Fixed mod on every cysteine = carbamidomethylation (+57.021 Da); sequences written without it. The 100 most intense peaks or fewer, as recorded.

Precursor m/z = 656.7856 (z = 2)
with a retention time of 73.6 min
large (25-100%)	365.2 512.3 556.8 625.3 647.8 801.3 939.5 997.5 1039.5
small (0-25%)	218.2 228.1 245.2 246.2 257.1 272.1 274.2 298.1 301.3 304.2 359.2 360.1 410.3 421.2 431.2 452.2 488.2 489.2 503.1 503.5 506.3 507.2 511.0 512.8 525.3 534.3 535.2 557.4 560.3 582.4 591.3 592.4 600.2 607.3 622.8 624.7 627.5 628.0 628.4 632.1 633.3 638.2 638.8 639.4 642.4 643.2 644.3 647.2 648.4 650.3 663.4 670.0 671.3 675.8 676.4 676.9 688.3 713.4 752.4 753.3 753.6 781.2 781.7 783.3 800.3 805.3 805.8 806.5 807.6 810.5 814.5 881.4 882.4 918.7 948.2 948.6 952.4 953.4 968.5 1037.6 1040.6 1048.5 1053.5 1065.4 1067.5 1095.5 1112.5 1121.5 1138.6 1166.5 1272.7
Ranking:
1. (+42.01)-GSEDEQIFM(+15.99)AK 99%
Elemental formula: C55H85N13O22S; Bonds covered: 8 of 10; Observed mass: 1311.557 Da; Order not shown by the fragments: G1-E3
Assigned peaks:
512.3,y4
801.3,b7
647.8,prec-H2O++
365.2,y3
625.3,y5
997.5,y8
560.3,b5
1095.5,b9
948.6,b8
688.3,b6
671.3,b6-NH3
1166.5,b10
218.2,y2
882.4,y7
431.2,b4
783.3,b7-H2O
298.1,b3-H2O

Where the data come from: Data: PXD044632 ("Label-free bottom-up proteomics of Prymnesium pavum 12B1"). The biological material was derived from Prymnesium parvum. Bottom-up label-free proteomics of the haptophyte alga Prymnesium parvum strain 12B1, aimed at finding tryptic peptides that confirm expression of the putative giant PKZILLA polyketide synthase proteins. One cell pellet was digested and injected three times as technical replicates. Sample conditions: strain: 12B1; material: lyophilized cell pellet; extract: tryptic peptides (urea/SDS lysate). Protease for the digest: trypsin. Instrument: Orbitrap Fusion; fragmentation: CID. Fragment tolerance: 0.5 m/z.